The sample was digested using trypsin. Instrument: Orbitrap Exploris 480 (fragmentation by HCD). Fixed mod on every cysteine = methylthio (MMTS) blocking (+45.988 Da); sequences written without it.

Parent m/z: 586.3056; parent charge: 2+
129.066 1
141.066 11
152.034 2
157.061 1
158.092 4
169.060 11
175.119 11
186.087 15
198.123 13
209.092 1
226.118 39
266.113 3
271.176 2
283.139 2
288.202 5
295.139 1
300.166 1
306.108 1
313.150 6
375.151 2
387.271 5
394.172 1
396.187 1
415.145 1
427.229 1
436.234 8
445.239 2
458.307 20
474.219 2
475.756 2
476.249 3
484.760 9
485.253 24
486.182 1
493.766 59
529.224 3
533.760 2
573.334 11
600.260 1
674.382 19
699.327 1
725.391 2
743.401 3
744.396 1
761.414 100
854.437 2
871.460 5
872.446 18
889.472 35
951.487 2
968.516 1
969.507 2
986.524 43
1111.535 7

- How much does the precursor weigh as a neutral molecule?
  The expression (m/z − 1.00728) × 2 evaluates to 1170.597 Da.

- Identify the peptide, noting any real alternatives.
  * ANPQSTDAVLR - 99%

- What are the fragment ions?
  158.092,a2
169.060,b2-17
175.119,y1
186.087,b2
198.123,int PQ-28
226.118,int PQ
266.113,b3-17
271.176,y2-17
283.139,b3
288.202,y2
295.139,int PQS-18
313.150,int PQS
375.151,int STDA
387.271,y3
394.172,b4-17
436.234,y8-18(2+)
445.239,y8(2+)
458.307,y4
484.760,y9-18(2+)
485.253,y9-17(2+)
493.766,y9(2+)
529.224,int PQSTD
573.334,y5
600.260,int PQSTDA
674.382,y6
743.401,y7-18
761.414,y7
871.460,y8-18
872.446,y8-17
889.472,y8
968.516,y9-18
986.524,y9

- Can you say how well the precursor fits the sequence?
  Using the theoretical m/z of 586.3069, one obtains an error of -2.3 ppm.

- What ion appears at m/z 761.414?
  Assignment for m/z 761.414: y7, i.e. the last 7 residues (STDAVLR), charge 1+.

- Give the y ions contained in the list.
  y1, y2, y3, y4, y5, y6, y7, y8 and y9.